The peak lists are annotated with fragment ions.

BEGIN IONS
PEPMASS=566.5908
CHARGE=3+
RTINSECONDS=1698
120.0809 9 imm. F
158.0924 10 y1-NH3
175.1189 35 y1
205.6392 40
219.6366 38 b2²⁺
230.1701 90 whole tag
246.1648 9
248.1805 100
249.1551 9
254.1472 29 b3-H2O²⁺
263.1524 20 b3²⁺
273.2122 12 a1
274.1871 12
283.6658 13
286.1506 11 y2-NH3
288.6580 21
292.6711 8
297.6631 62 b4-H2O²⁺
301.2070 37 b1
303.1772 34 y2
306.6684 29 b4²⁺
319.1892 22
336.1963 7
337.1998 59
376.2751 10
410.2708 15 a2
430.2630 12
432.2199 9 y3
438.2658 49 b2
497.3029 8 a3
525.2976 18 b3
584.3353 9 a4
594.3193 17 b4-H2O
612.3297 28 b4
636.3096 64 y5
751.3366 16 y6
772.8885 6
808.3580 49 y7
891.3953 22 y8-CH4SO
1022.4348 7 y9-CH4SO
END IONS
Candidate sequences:
  (+229.16)-AHSSMM(+15.99)GDGFEQR - uncertain, 50%
  (+229.16)-AHSSM(+15.99)MGDGFEQR - uncertain, 45%
From protein: Phosphoglycerate kinase (Pgk, Q01604) | Protein positions: 170-182 | Organism: Drosophila melanogaster | Neutral mass: 1696.751 Da

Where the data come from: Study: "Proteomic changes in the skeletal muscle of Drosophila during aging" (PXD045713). Organism of origin: Drosophila melanogaster. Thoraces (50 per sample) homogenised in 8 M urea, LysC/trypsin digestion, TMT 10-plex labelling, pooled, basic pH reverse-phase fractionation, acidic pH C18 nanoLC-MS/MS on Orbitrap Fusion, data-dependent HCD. Conditions of this sample: run type: fraction series; strain: w1118; material: thorax (skeletal muscle), male; mixed conditions: age 1 week and 8 weeks; fraction: 11. The protease here was trypsin. The fragmentation method was HCD, and the measurements were made on Orbitrap Fusion.